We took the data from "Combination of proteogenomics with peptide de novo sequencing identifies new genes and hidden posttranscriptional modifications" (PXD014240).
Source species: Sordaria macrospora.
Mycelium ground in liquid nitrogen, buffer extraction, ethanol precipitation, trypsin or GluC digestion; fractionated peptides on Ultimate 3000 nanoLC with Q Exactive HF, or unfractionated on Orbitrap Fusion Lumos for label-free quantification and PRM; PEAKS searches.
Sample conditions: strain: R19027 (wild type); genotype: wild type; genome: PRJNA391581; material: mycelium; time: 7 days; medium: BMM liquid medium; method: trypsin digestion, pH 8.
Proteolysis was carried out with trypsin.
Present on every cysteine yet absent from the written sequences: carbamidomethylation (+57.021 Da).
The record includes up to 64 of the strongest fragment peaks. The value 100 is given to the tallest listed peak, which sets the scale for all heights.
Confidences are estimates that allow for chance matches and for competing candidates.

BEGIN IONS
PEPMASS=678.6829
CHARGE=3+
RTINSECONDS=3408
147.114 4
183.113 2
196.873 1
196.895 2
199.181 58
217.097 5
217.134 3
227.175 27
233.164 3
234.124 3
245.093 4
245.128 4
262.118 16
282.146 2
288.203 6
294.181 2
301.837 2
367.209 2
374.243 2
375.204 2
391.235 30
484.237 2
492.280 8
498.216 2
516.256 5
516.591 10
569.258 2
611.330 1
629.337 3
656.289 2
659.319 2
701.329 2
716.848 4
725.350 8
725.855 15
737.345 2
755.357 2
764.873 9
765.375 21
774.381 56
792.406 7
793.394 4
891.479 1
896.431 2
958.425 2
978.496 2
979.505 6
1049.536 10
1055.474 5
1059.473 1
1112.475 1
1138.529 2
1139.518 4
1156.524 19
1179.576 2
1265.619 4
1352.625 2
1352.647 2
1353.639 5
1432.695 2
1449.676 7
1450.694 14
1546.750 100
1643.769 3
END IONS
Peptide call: IIFNPPSSEASVYHTPFK (prob. 99%)
Elemental formula: C96H140N22O27; Explained intensity: 75%; Backbone bonds with an ion: 15 of 17; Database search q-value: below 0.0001; Organism: Sordaria macrospora; Neutral mass: 2033.027 Da
Ion assignments:
147.114 y1
199.181 a2
217.134 internal PF-CO
227.175 b2
234.124 internal FN-CO
245.128 internal PF
262.118 internal FN
282.146 internal PPS
294.181 y2
374.243 b3
375.204 internal IFN
391.235 y3
492.280 y4
498.216 internal PPSSE
569.258 internal PPSSEA
611.330 y5-H2O
629.337 y5
716.848 y13-NH3^2+
725.350 y13^2+
764.873 y14-H2O^2+
765.375 y14-NH3^2+
774.381 y6-H2O
792.406 y6
891.479 y7
978.496 y8
1049.536 y9
1265.619 y11
1352.647 y12
1432.695 y13-NH3
1449.676 y13
1546.750 y14
1643.769 y15-NH3